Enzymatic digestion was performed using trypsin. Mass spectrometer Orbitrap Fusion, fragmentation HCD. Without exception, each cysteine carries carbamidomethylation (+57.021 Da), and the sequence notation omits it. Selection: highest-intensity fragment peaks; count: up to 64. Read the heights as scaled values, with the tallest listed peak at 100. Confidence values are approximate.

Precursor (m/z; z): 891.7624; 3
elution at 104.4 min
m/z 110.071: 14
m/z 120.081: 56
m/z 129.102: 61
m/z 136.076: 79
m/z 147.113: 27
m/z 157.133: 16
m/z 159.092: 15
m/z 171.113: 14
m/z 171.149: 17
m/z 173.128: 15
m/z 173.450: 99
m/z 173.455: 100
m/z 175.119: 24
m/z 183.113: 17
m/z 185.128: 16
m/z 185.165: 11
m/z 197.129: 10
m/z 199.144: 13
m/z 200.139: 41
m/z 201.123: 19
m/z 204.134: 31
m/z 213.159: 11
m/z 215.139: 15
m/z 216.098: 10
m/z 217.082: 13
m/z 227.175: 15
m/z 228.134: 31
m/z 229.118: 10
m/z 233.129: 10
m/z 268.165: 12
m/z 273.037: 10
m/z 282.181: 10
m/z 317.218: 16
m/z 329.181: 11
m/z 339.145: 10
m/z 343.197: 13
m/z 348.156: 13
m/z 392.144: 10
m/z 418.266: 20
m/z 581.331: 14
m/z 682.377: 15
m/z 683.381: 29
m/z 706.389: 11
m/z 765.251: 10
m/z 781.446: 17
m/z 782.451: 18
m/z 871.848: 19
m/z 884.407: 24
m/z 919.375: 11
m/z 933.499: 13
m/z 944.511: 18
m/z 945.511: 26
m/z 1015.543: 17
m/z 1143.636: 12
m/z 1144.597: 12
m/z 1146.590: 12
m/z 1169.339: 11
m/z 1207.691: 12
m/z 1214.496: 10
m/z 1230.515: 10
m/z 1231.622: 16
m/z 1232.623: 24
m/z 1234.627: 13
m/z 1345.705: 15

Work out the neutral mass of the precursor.
2672.265 Da, obtained as 3 × (m/z − 1.00728).

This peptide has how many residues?
A total of 25 residues.

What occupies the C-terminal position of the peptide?
Lysine, written K.

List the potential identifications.
NLYGTDMYGSGAVLSEAYVTYTLGK (confidence 0.99)

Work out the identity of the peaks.
y1-H2O	129.102
imm(Y)	136.076
y1	147.113
a2	200.139
y4-NH3^2+	201.123
y2	204.134
internal SGA	216.098
b2	228.134
y3	317.218
y4	418.266
y5	581.331
y6	682.377
y7	781.446
y8	944.511
y9	1015.543
y10	1144.597
b12	1230.515
y11	1231.622
y11 iso1	1232.623

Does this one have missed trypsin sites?
Missed sites: 0.